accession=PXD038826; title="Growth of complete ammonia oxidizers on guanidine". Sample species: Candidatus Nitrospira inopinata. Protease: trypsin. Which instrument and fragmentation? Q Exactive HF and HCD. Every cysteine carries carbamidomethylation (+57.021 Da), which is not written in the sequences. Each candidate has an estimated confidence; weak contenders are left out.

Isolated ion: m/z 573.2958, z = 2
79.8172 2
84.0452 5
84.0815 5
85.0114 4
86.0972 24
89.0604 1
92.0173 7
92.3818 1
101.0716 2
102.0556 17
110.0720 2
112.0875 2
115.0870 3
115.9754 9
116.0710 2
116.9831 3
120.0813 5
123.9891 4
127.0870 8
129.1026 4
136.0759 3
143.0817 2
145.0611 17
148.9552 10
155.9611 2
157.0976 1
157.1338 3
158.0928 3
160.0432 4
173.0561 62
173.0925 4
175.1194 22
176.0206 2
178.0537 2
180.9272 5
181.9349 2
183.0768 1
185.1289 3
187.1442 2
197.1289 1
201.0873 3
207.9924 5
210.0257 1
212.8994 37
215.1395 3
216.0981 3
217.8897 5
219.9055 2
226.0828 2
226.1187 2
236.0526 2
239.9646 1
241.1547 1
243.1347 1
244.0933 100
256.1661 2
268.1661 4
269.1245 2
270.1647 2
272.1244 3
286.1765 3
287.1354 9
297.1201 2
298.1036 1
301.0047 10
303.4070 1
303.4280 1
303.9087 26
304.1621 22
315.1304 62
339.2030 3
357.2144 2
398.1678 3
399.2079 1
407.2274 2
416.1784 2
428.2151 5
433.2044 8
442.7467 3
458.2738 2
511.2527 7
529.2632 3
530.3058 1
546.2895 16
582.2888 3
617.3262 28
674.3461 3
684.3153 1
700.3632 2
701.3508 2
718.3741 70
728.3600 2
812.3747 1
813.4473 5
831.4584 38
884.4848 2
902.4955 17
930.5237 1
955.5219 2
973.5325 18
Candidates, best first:
1. [Carbamyl]-EAALTALEER (good)
Molecular formula: C47H80N14O19 | Matched intensity: 74% | Source protein: Isoleucine--tRNA ligase (ileS, A0A0S4KR26) | Residues: 834-843 | Organism: Candidatus Nitrospira | Neutral mass: 1144.577 Da
Annotation: [(84.0452, "imm. E-H2O"), (86.0972, "imm. L/I"), (102.0556, "imm. E"), (112.0875, "imm. R-NH3"), (115.0870, "internal AA-CO"), (143.0817, "internal AA"), (145.0611, "a1"), (157.1338, "internal AL-CO"), (158.0928, "y1-NH3"), (173.0561, "b1"), (173.0925, "internal TA"), (175.1194, "y1"), (185.1289, "internal AL"), (187.1442, "internal LT-CO"), (197.1289, "internal LT-H2O"), (215.1395, "internal LT"), (216.0981, "a2"), (226.0828, "b2-H2O"), (243.1347, "internal LE"), (244.0933, "b2"), (256.1661, "internal AAL"), (268.1661, "internal ALT-H2O"), (286.1765, "internal ALT"), (287.1354, "a3"), (297.1201, "b3-H2O"), (304.1621, "y2"), (315.1304, "b3"), (357.2144, "internal AALT"), (407.2274, "y7-H2O++"), (416.1784, "y3-NH3"), (428.2151, "b4"), (433.2044, "y3"), (442.7467, "y8-H2O++"), (511.2527, "b5-H2O"), (529.2632, "b5"), (546.2895, "y4"), (582.2888, "b6-H2O"), (617.3262, "y5"), (700.3632, "y6-H2O"), (701.3508, "y6-NH3"), (718.3741, "y6"), (813.4473, "y7-H2O"), (831.4584, "y7"), (884.4848, "y8-H2O"), (902.4955, "y8"), (955.5219, "y9-H2O"), (973.5325, "y9")]